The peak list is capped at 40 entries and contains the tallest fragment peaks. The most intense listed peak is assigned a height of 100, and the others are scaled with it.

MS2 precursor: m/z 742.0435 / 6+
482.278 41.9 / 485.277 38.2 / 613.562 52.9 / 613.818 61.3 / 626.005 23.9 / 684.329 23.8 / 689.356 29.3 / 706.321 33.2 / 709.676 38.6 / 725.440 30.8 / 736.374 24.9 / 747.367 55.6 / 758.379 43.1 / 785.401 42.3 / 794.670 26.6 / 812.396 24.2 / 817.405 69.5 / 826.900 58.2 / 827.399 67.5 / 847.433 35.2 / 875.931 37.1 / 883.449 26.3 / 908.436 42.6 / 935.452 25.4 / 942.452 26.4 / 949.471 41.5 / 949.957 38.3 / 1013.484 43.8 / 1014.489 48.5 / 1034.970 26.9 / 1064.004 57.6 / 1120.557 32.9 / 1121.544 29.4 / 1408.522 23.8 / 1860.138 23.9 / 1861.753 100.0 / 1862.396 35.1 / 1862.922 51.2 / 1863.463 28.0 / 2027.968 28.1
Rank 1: MAVQFELEDLNLRPDPEPLLTEMIHEAAYRENTVGLHR
Confidence: uncertain, 60%
Observed mass: 4446.217 Da
Peak annotations:
482.278 41.9 [y(4)] / 485.277 38.2 [?] / 613.562 52.9 [?] / 613.818 61.3 [y(10)-H2O²⁺] / 626.005 23.9 [?] / 684.329 23.8 [?] / 689.356 29.3 [?] / 706.321 33.2 [b(6)] / 709.676 38.6 [y(18)³⁺] / 725.440 30.8 [?] / 736.374 24.9 [?] / 747.367 55.6 [y(19)³⁺] / 758.379 43.1 [y(13)²⁺] / 785.401 42.3 [?] / 794.670 26.6 [?] / 812.396 24.2 [?] / 817.405 69.5 [y(21)³⁺] / 826.900 58.2 [y(14)²⁺] / 827.399 67.5 [y(14)²⁺+i] / 847.433 35.2 [?] / 875.931 37.1 [?] / 883.449 26.3 [y(15)²⁺] / 908.436 42.6 [y(8)-NH3] / 935.452 25.4 [?] / 942.452 26.4 [?] / 949.471 41.5 [?] / 949.957 38.3 [?] / 1013.484 43.8 [y(17)²⁺] / 1014.489 48.5 [?] / 1034.970 26.9 [?] / 1064.004 57.6 [y(18)²⁺] / 1120.557 32.9 [y(19)²⁺] / 1121.544 29.4 [?] / 1408.522 23.8 [?] / 1860.138 23.9 [?] / 1861.753 100.0 [?] / 1862.396 35.1 [y(32)-H2O²⁺] / 1862.922 51.2 [y(32)-NH3²⁺] / 1863.463 28.0 [?] / 2027.968 28.1 [?]

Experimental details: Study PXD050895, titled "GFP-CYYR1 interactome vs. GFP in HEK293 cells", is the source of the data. Origin (species): Homo sapiens. Digestion of the proteins employed trypsin. For these measurements the instrument was Q Exactive HF-X and fragmentation was done by HCD.